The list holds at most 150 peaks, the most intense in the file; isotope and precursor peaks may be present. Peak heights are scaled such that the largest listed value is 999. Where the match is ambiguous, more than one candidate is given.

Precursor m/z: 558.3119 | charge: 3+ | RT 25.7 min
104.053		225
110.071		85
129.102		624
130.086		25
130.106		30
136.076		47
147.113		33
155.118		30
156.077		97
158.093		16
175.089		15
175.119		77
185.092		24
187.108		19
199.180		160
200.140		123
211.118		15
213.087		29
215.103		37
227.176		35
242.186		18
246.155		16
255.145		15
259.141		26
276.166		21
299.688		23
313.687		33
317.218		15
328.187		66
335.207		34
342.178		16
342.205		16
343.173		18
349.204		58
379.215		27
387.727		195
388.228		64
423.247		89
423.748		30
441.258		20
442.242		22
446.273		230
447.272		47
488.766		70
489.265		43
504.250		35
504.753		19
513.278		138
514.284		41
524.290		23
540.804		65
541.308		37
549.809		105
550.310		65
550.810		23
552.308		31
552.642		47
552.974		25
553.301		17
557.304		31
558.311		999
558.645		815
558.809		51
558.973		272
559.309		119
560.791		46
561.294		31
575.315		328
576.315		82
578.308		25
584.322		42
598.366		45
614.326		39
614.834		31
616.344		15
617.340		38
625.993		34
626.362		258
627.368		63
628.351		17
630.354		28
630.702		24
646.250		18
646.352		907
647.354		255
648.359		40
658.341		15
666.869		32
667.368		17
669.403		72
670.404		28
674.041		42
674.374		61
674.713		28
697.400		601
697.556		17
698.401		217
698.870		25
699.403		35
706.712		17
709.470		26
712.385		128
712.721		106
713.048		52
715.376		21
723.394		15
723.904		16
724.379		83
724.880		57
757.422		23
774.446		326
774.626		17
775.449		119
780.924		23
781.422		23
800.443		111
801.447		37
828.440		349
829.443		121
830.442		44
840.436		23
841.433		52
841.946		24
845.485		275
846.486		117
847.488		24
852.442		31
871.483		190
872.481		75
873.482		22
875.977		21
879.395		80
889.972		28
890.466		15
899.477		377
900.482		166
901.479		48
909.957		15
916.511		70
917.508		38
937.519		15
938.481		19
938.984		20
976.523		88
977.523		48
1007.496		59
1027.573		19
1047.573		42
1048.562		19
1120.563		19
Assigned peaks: 558.311 = prec^3 | 646.352 = y6 | 558.645 = prec^3 13C | 697.400 = b7 | 899.477 = b9 | 828.440 = b8 | 575.315 = y5 | 774.446 = y7 | 845.485 = y8 | 626.362 = b6 | 647.354 = y6 13C | 446.273 = y4 | 104.053 = Imm-M | 698.401 = b7 13C | 387.727 = y7^2 | 871.483 = a9 | 900.482 = b9 13C | 513.278 = b5 | 200.140 = int. AK | 829.443 = b8 13C | 775.449 = y7 13C | 846.486 = y8 13C | 800.443 = a8 | 549.809 = b11^2 | 423.247 = y8^2 | 976.523 = y9 | 576.315 = y5 13C | 175.119 = y1 | 872.481 = a9 13C | 669.403 = a7 | 488.766 = y9^2 | 550.310 = b11^2 13C | 540.804 = b11-18^2 | 388.228 = y7^2 13C | 627.368 = b6 13C | 349.204 = b7^2 | 901.479 = b9 13C2 | 977.523 = y9 13C | 552.642 = prec-18^3 13C | 598.366 = a6 | 830.442 = b8 13C2 | 489.265 = y9^2 13C | 514.284 = b5 13C | 648.359 = y6 13C2 | 614.326 = b12^2 | 541.308 = b11-18^2 13C | 801.447 = a8 13C | 215.103 = int. DV | 699.403 = b7 13C2 | 313.687 = b6^2 | 614.834 = b12^2 13C | 552.308 = prec-18^3 | 423.748 = y8^2 13C | 670.404 = a7 13C | 379.215 = y7-17^2 | 259.141 = y2-17 | 552.974 = prec-18^3 13C2 | 847.488 = y8 13C2 | 550.810 = b11^2 13C2 | 757.422 = y7-17 | 524.290 = y10^2 | 873.482 = a9 13C2 | 442.242 = b4 | 276.166 = y2 | 187.108 = int. DV-28 | 1027.573 = b10 | 343.173 = b3 | 158.093 = y1-17 | 723.394 = y14^2 | 211.118 = b2-17 | 616.344 = y12^2
Peptide matches:
#1 ARDVALAMAKAEGLTR, 99%
Mods: none; Formula: C70H125N23O22S; Theoretical neutral mass: 1671.9090 Da; Bonds covered: 13 of 15; Source protein: Ketol-acid reductoisomerase (NADP(+)) (ilvC, B2URB8); Location: 159-174; Species: Akkermansia muciniphila; Observed mass: 1671.914 Da

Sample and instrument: Sample organism: Akkermansia muciniphila ATCC BAA-835. The sample: strain: MucT (ATCC BAA-835); material: cells; medium: basal medium; treatment: vehicle control; time: 21 h. The digest was prepared with trypsin. Acquisition details: instrument Orbitrap Exploris 480, fragmentation HCD.